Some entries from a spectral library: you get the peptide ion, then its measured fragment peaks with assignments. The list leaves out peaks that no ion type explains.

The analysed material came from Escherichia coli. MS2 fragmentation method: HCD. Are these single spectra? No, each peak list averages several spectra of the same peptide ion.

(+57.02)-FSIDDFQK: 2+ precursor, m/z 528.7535
-----
84.046 ... 5 imm(Q-NH3)
84.082 ... 3 imm(K-NH3)
86.098 ... 19 imm(L/I)
101.072 ... 8 imm(Q)
120.082 ... 25 imm(F)
129.104 ... 6 y1-H2O
130.088 ... 3 y1-NH3
147.114 ... 6 y1
173.130 ... 4 int. SI-CO
177.104 ... 100 a1
201.125 ... 3 int. SI
257.163 ... 4 y2-H2O
258.146 ... 8 y2-NH3
264.136 ... 6 a2
274.121 ... 9 b2-H2O
275.173 ... 7 y2
276.136 ... 4 int. FQ
292.132 ... 7 b2
344.147 ... 4 int. IDD
378.133 ... 3 int. DDF
387.205 ... 2 b3-H2O
422.243 ... 8 y3
431.181 ... 2 int. SIDD
520.245 ... 2 b4
537.272 ... 8 y4
635.272 ... 3 b5
652.299 ... 14 y5
765.385 ... 14 y6
852.415 ... 12 y7
-----
Est. probability: 99%

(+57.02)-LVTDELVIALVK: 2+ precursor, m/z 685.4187
-----
102.055 ... 4 imm(E)
129.103 ... 11 y1-H2O
130.087 ... 3 y1-NH3
143.118 ... 100 a1
147.113 ... 6 y1
157.133 ... 4 int. IA-CO
173.128 ... 3 int. VT-CO
183.113 ... 2 int. VT-H2O
185.129 ... 3 int. IA
185.165 ... 4 int. LV-CO
201.124 ... 5 int. VT
213.160 ... 2 int. LV
217.082 ... 2 int. TD
242.187 ... 91 a2
246.182 ... 3 y2
270.182 ... 14 b2
284.197 ... 2 int. VIA
298.213 ... 2 int. IAL
346.125 ... 3 int. TDE
358.161 ... 3 int. DEL
359.266 ... 4 y3
371.230 ... 3 b3
397.282 ... 2 int. LVIA
430.303 ... 10 y4
457.231 ... 2 int. DELV
459.208 ... 6 int. TDEL
543.386 ... 7 y5
642.456 ... 5 y6
728.380 ... 3 b6
755.543 ... 4 y7
827.456 ... 2 b7
884.584 ... 4 y8
999.612 ... 7 y9
1100.657 ... 41 y10
1199.722 ... 8 y11
-----
Est. probability: 99%